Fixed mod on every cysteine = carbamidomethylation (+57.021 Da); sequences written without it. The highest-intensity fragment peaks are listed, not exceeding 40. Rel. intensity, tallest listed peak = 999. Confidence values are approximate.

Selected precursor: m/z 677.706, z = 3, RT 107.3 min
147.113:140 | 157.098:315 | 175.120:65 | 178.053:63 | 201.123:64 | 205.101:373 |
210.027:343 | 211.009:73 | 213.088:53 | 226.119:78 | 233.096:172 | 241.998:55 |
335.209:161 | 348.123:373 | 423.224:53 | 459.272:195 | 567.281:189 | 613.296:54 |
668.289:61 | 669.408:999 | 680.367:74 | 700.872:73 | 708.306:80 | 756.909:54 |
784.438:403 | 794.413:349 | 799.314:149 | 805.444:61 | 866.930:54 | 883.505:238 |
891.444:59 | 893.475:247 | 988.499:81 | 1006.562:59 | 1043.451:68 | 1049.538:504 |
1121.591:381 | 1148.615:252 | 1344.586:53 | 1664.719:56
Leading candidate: GGEVGAHILSGAVVDPIGINR
Probability correct: 90%
Mods: none | Elemental formula: C88H147N27O28 | Calculated mass: 2030.0909 Da | Share of listed intensity explained: 39% | Bonds covered: 6 of 20 | Order not fixed by the main ion series: G1-A12, P16-I17, G18-N20
Annotation:
175.12 → y1
335.21 → y6++
459.27 → y4
669.41 → y6
784.44 → y7
883.51 → y8
1049.54 → b12
1148.62 → b13

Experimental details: The digesting enzyme was trypsin. MS instrument: Q Exactive.